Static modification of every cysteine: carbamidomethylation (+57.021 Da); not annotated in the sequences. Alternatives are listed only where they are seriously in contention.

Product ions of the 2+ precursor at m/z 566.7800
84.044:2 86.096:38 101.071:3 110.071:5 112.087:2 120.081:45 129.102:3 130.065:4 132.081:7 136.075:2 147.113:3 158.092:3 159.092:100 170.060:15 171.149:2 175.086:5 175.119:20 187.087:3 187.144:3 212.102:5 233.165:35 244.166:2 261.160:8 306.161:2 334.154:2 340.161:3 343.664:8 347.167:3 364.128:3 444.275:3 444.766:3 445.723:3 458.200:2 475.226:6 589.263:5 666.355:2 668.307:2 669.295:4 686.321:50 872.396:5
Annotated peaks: y1 +R at 175.119; y3 +GD at 347.167; y4 +Q at 475.226; y5 +N at 589.263; y6 +P at 686.321; y6(2+) at 343.664; y7 +W at 872.396; b2 +LF at 261.160; y1-NH3 at 158.092; y4-NH3 at 458.200; y6-H2O at 668.307; y6-NH3 at 669.295; a2 at 233.165; internal PN at 212.102; internal FW-CO at 306.161; internal FW at 334.154; internal PNQ at 340.161; immonium Q-NH3 at 84.044; immonium L/I at 86.096; immonium Q at 101.071; immonium R-NH3 at 112.087; immonium F at 120.081; immonium W at 159.092
Peptide: LFWPNQGDR [near certain]
Modifications: none; Error: -0.6 ppm; Cleavages seen: 6 of 8; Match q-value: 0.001; Neutral mass: 1131.545 Da; Residues whose order the peaks leave open: L1-F2, G7-D8

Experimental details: The digest was prepared with trypsin. Spectra were acquired by HCD fragmentation; the instrument was Q Exactive.